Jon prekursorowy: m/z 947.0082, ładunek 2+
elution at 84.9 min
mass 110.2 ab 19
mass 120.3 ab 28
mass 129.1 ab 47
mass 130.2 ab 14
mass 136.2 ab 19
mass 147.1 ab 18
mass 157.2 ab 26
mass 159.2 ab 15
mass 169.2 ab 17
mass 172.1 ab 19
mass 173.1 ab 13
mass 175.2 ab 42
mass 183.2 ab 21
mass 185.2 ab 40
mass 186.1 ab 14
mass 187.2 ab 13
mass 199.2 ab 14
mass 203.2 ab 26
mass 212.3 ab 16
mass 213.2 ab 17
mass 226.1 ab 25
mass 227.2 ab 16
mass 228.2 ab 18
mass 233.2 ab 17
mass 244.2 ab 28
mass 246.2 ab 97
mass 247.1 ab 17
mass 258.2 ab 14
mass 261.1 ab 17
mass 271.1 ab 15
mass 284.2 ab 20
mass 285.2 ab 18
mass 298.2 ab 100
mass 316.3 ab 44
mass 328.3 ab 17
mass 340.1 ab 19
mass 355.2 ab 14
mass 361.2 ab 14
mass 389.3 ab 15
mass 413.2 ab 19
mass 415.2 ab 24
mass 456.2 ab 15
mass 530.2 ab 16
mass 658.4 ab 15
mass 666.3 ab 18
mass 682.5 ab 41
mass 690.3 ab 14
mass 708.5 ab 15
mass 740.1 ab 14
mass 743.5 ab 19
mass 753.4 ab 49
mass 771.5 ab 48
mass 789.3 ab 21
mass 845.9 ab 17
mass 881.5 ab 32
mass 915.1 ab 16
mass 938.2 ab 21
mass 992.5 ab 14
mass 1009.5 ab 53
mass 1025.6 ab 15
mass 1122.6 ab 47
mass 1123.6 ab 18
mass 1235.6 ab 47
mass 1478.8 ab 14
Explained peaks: y2 246.2, y3 361.2, y6 666.3, y7 753.4, y8 881.5, y9 1009.5, y10 1122.6, y11 1235.6, y12 2+ 682.5, y13 1478.8, y13 2+ 740.1, b2 203.2, b3 316.3, b4 415.2, b6 658.4, b7 771.5, y1-H2O 157.2, y2-H2O 228.2, y9-NH3 992.5, b2-H2O 185.2, b3-H2O 298.2, a7 743.5, y1 or a2 175.2, precursor-H2O 2+ 938.2, imm. F 120.3, y10 isotope 1123.6
First choice: TTLVDKLLQQSGTFDAR
Estimated confidence: almost certain, 99%
Calculated monoisotopic mass: 1892.0003 Da | Error: +0.8 ppm | Intensity explained: 57% | Bond coverage: 12 of 16 | Measured neutral mass: 1892.002 Da | Order not fixed by the main ion series: G12-F14, A16-R17

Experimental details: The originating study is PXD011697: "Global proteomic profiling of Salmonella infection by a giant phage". The sample analysed here came from Salmonella phage SPN3US. Sample conditions: material: cells; medium: M9CA medium with glucose. Cleavage enzyme: trypsin. The mass spectrometer used for acquisition was Orbitrap Fusion Lumos. The fragment scans are low resolution (about ±0.5 m/z).